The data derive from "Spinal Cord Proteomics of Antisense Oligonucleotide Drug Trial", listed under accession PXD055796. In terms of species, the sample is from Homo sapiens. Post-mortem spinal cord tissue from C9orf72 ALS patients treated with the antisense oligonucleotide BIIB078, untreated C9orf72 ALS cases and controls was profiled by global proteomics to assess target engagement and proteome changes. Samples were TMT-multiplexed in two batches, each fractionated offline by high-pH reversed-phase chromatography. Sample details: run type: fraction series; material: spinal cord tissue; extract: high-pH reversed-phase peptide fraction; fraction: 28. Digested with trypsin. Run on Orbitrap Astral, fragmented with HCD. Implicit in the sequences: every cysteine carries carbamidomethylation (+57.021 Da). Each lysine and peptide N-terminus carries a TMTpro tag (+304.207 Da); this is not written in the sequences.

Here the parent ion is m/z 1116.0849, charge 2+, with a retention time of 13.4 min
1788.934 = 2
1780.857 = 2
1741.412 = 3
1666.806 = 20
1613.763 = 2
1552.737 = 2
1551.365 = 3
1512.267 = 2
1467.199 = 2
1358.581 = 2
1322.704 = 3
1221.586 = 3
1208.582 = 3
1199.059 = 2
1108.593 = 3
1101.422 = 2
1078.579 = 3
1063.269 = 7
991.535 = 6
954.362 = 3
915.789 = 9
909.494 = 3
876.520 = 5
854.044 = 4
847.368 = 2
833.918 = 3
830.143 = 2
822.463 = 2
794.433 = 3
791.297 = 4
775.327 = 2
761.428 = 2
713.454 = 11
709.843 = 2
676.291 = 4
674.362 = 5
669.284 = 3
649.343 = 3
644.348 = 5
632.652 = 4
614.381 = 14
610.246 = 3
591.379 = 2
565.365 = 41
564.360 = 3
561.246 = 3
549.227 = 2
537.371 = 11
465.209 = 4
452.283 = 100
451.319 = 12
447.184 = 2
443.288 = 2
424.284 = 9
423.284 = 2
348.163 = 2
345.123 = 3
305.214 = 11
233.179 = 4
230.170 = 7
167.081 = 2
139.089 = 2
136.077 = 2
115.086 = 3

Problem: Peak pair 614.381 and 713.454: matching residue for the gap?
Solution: Difference 99.073, in line with valine (V) (residue mass 99.068).

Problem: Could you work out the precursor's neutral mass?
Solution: A neutral mass of 2230.155 Da follows from (m/z − 1.00728) × 2.

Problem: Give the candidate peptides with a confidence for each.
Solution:
1) FIPCSPFSDYVYK 99%

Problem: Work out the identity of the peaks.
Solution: immonium Y = 136.08 | whole tag = 305.21 | PCS internal = 345.12 | a1 = 424.28 | y1 = 451.32 | b1 = 452.28 | a2 = 537.37 | b2 = 565.37 | y2 = 614.38 | y3 = 713.45 | b4 = 822.46 | y11(2+) = 833.92 | y4 = 876.52 | b5 = 909.49 | y5 = 991.54 | y6 = 1078.58 | y8 = 1322.70 | y10-NH3 = 1552.74 | y11 = 1666.81 | b12 = 1780.86

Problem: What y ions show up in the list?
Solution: y1, y2, y3, y4, y5, y6, y8 and y11.

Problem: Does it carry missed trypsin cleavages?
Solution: The peptide contains none.